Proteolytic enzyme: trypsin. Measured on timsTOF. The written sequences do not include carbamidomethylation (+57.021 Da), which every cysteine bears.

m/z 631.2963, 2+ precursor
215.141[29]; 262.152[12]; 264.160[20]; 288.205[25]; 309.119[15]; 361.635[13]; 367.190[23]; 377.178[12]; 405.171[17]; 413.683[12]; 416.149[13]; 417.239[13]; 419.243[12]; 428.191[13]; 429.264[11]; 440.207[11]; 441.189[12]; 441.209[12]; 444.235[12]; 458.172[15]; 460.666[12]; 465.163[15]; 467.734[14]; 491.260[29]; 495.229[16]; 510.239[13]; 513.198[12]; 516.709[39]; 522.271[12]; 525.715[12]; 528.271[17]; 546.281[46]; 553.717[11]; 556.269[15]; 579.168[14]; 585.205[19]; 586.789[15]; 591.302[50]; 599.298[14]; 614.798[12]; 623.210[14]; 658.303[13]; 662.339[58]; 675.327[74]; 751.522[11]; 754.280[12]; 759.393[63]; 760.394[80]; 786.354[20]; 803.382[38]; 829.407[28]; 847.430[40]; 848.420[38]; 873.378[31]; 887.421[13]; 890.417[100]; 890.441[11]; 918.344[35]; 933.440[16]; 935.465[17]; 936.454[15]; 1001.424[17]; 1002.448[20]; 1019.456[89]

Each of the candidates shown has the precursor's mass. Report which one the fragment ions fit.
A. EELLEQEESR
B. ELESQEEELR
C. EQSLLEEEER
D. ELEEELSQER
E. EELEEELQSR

B; ELESQEEELR. Matching the b and y ions to the spectrum gives 2 for A, 8 for B, 1 for C, 3 for D and 2 for E.

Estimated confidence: 0.99
Interpreted peaks: 215.141 a2, 288.205 y2, 417.239 y3, 441.189 b4-H2O, 510.239 y8^2+, 528.271 y4-H2O, 546.281 y4, 658.303 y5-NH3, 675.327 y5, 786.354 y6-NH3, 803.382 y6, 873.378 y7-NH3, 890.417 y7, 1002.448 y8-NH3, 1019.456 y8